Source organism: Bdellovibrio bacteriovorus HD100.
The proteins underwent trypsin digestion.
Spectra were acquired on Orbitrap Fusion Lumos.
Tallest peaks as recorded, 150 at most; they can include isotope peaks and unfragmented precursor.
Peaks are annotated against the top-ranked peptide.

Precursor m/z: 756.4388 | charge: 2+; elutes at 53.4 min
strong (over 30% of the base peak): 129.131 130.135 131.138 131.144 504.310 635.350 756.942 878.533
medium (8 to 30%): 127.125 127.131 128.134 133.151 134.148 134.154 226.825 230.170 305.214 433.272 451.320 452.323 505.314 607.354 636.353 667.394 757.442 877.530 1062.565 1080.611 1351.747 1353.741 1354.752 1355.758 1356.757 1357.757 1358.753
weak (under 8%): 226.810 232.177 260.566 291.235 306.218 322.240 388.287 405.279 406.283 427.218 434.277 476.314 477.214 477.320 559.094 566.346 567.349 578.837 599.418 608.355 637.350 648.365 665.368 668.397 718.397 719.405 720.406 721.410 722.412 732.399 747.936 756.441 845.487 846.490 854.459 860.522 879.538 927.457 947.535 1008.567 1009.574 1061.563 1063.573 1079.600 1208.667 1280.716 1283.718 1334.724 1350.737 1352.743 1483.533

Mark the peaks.
451.320 y1, 566.346 y2, 667.394 y3, 877.530 y5, 1008.567 y6, 1079.600 y7, 433.272 b1, 504.310 b2, 635.350 b3, 732.399 b4, 845.487 b5, 1061.563 b7, 405.279 a1, 476.314 a2, 607.354 a3, 756.441 precursor^2, 427.218 internal PITD, 305.214 whole tag, 127.125 reporter, 127.131 reporter, 128.134 reporter, 129.131 reporter, 130.135 reporter, 131.138 reporter, 131.144 reporter, 133.151 reporter, 134.148 reporter, 134.154 reporter, 306.218 whole tag 13C, 406.283 a1 13C, 434.277 b1 13C, 452.323 y1 13C, 477.320 a2 13C, 505.314 b2 13C, 567.349 y2 13C, 608.355 a3 13C, 636.353 b3 13C, 637.350 b3 13C2, 668.397 y3 13C, 846.490 b5 13C

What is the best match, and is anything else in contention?
(+304.21)-QAMPITDK(+304.21)
Posterior probability: 99%

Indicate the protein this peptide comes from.
Dihydrofolate reductase (folA, Q6MID1), residues 116 to 123.

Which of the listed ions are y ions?
y1, y2, y3, y5, y6 and y7.

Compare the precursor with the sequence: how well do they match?
Referenced to the computed m/z of 756.4410, the error is -2.9 ppm.